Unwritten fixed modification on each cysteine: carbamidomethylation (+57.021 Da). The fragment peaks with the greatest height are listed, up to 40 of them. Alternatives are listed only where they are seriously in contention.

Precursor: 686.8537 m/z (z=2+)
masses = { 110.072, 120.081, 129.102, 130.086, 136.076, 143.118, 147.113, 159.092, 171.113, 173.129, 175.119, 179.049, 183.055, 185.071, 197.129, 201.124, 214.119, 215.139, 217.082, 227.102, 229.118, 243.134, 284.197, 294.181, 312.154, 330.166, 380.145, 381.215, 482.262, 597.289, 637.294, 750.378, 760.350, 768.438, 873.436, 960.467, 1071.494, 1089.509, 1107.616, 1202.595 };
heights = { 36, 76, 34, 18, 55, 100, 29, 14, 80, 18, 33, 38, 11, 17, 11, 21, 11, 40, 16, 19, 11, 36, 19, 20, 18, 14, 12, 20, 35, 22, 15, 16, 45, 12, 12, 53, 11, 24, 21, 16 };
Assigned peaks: 147.113 (y1), 294.181 (y2), 381.215 (y3), 482.262 (y4), 597.289 (y5), 760.350 (y6), 873.436 (y7), 960.467 (y8), 1089.509 (y9), 1202.595 (y10), 171.113 (b2), 284.197 (b3), 129.102 (y1-H2O), 130.086 (y1-NH3), 1071.494 (y9-H2O), 143.118 (a2), 173.129 (SI-CO internal), 201.124 (SI internal), 215.139 (LE-CO internal), 217.082 (ES internal), 243.134 (LE internal), 312.154 (LES-H2O internal), 330.166 (LES internal), 380.145 (YDT internal), 120.081 (F immonium), 136.076 (Y immonium)
Sequences that fit: {"AVLESIYDTSFK": "99%"}
Calculated monoisotopic mass: 1371.6922 Da
Precursor mass error: +0.5 ppm
Explained intensity: 76%
Residues whose order the peaks leave open: A1-V2

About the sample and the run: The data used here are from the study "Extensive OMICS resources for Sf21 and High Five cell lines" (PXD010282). Species in the dataset: Spodoptera frugiperda and Trichoplusia ni. Recorded for this sample: strain: Sf21; material: cells; extract: tryptic peptides, high pH reversed-phase prefractionated; method: MaxQuant Andromeda peak list, HCD FTMS. The enzyme used for digestion was trypsin. Fragments with a clear isotope pattern were recalculated as singly charged ions.